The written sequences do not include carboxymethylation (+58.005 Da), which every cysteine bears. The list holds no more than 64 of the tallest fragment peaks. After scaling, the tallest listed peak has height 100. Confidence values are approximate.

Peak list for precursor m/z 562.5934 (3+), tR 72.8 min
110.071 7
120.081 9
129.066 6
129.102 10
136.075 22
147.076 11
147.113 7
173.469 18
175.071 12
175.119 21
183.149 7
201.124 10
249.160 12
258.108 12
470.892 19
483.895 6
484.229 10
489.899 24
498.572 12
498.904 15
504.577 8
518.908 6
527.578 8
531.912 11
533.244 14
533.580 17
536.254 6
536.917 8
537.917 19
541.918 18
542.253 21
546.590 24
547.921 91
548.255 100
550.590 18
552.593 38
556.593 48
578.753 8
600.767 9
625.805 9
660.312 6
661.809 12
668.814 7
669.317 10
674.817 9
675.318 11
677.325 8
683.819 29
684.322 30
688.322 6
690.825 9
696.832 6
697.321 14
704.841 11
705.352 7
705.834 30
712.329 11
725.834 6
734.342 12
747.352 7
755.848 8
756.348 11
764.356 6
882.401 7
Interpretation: none found

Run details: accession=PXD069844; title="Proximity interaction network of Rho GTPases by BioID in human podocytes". Sampled organism(s): Homo sapiens. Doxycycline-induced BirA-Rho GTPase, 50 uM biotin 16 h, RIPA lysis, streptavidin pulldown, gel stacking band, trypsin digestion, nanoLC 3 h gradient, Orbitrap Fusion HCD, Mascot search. Digested with trypsin. Data were collected on Orbitrap Fusion.